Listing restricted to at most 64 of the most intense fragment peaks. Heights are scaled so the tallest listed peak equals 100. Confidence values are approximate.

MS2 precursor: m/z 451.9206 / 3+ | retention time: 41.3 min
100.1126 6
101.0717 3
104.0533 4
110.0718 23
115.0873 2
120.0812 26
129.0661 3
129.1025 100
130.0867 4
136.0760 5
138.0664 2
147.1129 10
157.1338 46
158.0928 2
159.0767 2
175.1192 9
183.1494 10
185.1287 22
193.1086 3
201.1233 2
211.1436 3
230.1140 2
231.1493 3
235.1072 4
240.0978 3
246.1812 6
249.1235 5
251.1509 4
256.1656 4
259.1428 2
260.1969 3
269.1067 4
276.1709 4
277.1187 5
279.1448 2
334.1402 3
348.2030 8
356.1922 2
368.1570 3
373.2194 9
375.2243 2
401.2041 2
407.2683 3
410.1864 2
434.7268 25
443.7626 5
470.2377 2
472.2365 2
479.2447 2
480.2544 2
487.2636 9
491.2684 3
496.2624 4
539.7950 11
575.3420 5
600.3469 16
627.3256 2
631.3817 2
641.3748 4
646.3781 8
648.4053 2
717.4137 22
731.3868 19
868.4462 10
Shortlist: {"FKPLHMLNPTR": "very high, 99%"}
Molecular formula: C62H100N18O14S; Monoisotopic mass: 1352.7387 Da; Precursor error: +0.9 ppm; Share of listed intensity explained: 35%; Cleavages seen: 9 of 10; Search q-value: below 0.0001; Source protein: Ubiquinone biosynthesis O-methyltransferase (ubiG, A1B582); Protein positions: 42-52; Species: Paracoccus denitrificans
Annotation:
104.0533,Imm-M
110.0718,Imm-H
120.0812,Imm-F
158.0928,y1-17
175.1192,y1
259.1428,b2-17
276.1709,b2
348.2030,internal PLH
373.2194,b3
434.7268,y7(2+)
470.2377,y4-17
479.2447,internal PLHM
487.2636,y4
491.2684,b8(2+)
539.7950,b9(2+)
600.3469,y5
731.3868,y6
868.4462,y7

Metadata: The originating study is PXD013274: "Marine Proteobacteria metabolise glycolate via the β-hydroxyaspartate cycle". Sample from Paracoccus denitrificans PD1222. Sample details: strain: PD1222; material: cells; time: mid-exponential phase; extract: SDS lysate, tryptic peptides (SP3). Proteins were subjected to digestion with trypsin. Instrument for these spectra: Q Exactive.